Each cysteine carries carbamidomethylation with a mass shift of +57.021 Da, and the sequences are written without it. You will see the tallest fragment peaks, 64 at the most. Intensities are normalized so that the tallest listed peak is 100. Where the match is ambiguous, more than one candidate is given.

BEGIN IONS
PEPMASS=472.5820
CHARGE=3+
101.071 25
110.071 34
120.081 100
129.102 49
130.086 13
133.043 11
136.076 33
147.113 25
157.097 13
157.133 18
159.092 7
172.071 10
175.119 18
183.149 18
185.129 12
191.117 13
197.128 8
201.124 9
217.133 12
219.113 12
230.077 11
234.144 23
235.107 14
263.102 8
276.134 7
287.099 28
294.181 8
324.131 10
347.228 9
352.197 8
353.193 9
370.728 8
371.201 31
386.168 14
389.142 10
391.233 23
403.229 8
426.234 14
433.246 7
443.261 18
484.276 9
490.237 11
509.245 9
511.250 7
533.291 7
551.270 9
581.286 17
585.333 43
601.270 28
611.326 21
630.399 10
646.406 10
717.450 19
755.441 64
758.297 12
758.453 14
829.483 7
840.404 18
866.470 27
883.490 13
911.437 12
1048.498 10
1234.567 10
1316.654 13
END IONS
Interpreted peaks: 101.071 -> immonium Q, 110.071 -> immonium H, 120.081 -> immonium F, 129.102 -> a2, 130.086 -> y1-NH3, 147.113 -> y1, 157.097 -> b2, 172.071 -> internal-GN, 230.077 -> internal-ND, 234.144 -> y2, 235.107 -> internal-DF-CO, 263.102 -> internal-DF, 276.134 -> internal-FQ, 287.099 -> internal-GND, 352.197 -> internal-TLH, 353.193 -> y3-H2O, 371.201 -> y3, 386.168 -> b4, 433.246 -> y8-H2O++, 585.333 -> y5, 755.441 -> y7, 866.470 -> y8-NH3, 883.490 -> y8, 1316.654 -> y12
Top hit: VGNDFQGLTLHSK
Confidence: almost certain, 99%
Other candidates: -
Share of listed intensity explained: 53% | Species: Nematostella vectensis | Measured neutral mass: 1414.724 Da

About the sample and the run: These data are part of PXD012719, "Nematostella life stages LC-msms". Sampled organism(s): Nematostella vectensis. Protein digestion was performed with trypsin. Analysis was carried out on Q Exactive. The software merged each recognised isotope cluster into one peak at charge 1.